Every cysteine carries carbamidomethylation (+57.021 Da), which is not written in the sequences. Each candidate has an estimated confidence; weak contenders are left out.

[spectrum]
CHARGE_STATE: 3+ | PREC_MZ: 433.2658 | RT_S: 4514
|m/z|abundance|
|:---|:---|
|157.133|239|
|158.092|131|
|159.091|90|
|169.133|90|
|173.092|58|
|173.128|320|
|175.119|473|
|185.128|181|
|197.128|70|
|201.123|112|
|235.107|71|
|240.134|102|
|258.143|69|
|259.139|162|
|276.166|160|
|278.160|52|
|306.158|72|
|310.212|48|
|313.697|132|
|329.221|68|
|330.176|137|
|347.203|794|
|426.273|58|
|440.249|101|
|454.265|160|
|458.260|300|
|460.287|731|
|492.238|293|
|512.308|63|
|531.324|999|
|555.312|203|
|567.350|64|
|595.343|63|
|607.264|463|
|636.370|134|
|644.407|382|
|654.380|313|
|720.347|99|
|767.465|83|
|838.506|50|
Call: SLKEPVLAIATR (confident, 99%)
PTMs: none | Precursor mass error: -0.7 ppm | Share of listed intensity explained: 82% | Taxon: Ruegeria pomeroyi
Ion assignments: {"y1+": 175.119, "y2+": 276.166, "y3+": 347.203, "y4+": 460.287, "y5+": 531.324, "y6+": 644.407, "b2+": 201.123, "b3+": 329.221, "b4+": 458.260, "b5+": 555.312, "b5++": 278.160, "b6+": 654.380, "b7+": 767.465, "b8+": 838.506, "y1-NH3+": 158.092, "y2-NH3+": 259.139, "y3-NH3+": 330.176, "b4-H2O+": 440.249, "b6-H2O+": 636.370, "a2+": 173.128, "int LA-CO": 157.133, "int PV-CO": 169.133, "int AT": 173.092, "int LA": 185.128, "int PV": 197.128, "int KE-H2O": 240.134, "int KE": 258.143, "int PVL": 310.212, "int KEPV": 454.265}

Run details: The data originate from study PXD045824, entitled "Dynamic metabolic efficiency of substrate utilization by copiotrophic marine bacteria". The study covers Alteromonas macleodii and Ruegeria pomeroyi DSS-3. Experimental condition: strain: DSS-3; material: cells; medium: acetate. Digestion: trypsin. Spectra were acquired on Orbitrap Fusion.